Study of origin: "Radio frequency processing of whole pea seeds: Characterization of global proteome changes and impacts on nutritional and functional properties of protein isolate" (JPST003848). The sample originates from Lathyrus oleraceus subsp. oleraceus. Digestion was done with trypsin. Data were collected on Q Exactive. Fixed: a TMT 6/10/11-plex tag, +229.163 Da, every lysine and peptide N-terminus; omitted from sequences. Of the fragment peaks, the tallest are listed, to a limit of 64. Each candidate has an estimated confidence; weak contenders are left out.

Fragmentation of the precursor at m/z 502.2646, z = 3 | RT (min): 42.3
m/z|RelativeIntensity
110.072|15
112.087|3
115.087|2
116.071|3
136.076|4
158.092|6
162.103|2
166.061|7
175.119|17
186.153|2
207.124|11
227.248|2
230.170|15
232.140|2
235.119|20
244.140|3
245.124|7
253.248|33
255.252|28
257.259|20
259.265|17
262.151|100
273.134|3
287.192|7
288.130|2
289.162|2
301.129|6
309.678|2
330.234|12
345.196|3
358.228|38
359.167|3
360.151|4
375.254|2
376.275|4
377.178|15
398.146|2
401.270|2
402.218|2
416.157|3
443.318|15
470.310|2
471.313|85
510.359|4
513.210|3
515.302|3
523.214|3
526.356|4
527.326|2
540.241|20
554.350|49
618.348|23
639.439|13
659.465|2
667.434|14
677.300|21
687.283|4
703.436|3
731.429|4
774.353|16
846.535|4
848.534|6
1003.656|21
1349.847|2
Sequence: GALM(ox)LPHYN(deam)SR (near certain, 99%)
Mods: oxidation on M4 and deamidation on N9 | Calculated monoisotopic mass: 1503.7707 Da | Cleavages seen: 10 of 10 | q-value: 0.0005
Annotation: 110.072 H immonium, 112.087 R-17 immonium, 136.076 Y immonium, 158.092 y1-17, 175.119 y1, 207.124 internal PH-28, 230.170 cleaved tag, 235.119 internal PH, 244.140 y2-18, 245.124 y2-17, 262.151 y2, 273.134 internal HY-28, 287.192 b1, 301.129 internal HY, 330.234 a2, 358.228 b2, 359.167 y3-18, 360.151 y3-17, 377.178 y3, 416.157 internal HYN(deam), 443.318 a3, 471.313 b3, 513.210 internal PHYN(deam), 523.214 y4-17, 540.241 y4, 554.350 b4-64, 618.348 b4, 667.434 b5-64, 677.300 y5, 703.436 a5, 731.429 b5, 774.353 y6